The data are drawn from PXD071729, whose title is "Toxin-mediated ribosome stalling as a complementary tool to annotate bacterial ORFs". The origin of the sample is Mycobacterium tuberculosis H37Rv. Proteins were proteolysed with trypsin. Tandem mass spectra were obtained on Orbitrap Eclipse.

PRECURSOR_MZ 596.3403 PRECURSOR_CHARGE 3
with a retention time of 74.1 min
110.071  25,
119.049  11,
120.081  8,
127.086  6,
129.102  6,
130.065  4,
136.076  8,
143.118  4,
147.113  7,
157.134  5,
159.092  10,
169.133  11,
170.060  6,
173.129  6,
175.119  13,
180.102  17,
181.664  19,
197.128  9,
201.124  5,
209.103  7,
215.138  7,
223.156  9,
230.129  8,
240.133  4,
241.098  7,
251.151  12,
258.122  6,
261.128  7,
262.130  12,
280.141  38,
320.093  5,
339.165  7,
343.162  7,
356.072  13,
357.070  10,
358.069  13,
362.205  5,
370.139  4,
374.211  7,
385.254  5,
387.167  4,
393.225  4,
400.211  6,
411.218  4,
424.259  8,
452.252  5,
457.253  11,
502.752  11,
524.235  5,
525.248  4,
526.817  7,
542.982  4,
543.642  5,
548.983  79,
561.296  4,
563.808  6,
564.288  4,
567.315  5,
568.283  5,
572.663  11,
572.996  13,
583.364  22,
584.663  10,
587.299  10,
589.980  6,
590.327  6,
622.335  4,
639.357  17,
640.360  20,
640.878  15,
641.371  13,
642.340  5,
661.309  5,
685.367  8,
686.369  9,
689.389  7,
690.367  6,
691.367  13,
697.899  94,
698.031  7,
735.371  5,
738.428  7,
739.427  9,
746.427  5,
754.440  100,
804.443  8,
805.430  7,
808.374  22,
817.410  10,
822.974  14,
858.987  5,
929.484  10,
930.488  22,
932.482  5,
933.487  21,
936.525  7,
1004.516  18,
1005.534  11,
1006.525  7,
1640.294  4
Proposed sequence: AAHLNDLVAQVNRPLR
Chance of being right: 99%
Modified residues: none | Monoisotopic mass: 1785.9962 Da | Bond coverage: 9 of 15 | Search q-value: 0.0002 | From protein: Conserved protein (Rv0530, O06396) | Location: 133-148 | Order taken from the database: V8-R13, P14-L15
Labelled peaks: H immonium at 110.071 | y1 at 175.119 | b3-H2O at 262.130 | b3 at 280.141 | int LND at 343.162 | y3 at 385.254 | b4 at 393.225 | y9^2 at 526.817 | y14^3 at 548.983 | y15^3 at 572.663 | y15^3 M+1 at 572.996 | y10^2 at 583.364 | y11^2 at 640.878 | y12-NH3^2 at 689.389 | y12^2 at 697.899 | y13^2 at 754.440 | y14^2 at 822.974
Likely also present: WAEITDLSGAK/2 at m/z 595.81, with y1 at 147.113 | b2 at 258.122 | y4 at 362.205 | b3 at 387.167 | y7 at 691.367 | y8 at 804.443 | y9 at 933.487